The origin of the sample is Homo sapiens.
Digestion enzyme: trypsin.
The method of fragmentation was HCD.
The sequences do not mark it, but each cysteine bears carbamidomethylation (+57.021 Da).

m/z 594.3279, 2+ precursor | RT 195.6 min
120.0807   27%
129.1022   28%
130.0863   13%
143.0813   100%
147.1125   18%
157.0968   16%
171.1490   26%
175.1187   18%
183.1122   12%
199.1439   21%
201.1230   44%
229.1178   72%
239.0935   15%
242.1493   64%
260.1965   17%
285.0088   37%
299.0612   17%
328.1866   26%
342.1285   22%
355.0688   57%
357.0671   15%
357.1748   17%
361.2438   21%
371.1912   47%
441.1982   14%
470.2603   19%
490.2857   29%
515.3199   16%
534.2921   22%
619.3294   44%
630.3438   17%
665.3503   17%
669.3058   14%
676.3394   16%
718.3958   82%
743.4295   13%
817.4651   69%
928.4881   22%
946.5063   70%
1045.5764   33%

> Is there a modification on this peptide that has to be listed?
Yes, it bears carbamylation on the N-terminus.

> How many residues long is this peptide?
10 amino acid residues.

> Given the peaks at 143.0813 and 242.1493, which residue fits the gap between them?
With a residue mass of 99.0684, valine (V) matches the gap of 99.0680.

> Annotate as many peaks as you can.
147.1125 is y1 +K | 260.1965 is y2 +I | 361.2438 is y3 +T | 490.2857 is y4 +E | 619.3294 is y5 +E | 718.3958 is y6 +V | 817.4651 is y7 +V | 946.5063 is y8 +E | 1045.5764 is y9 +V | 143.0813 is b1 +[Carbamyl]-V | 242.1493 is b2 +V | 371.1912 is b3 +E | 470.2603 is b4 +V | 129.1022 is y1-H2O | 130.0863 is y1-NH3 | 928.4881 is y8-H2O | 171.1490 is internal-VV-CO | 199.1439 is internal-VV | 201.1230 is internal-VE-CO | 229.1178 is internal-VE | 328.1866 is internal-VEV

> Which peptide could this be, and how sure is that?
1) [Carbamyl]-VVEVVEETIK 0.99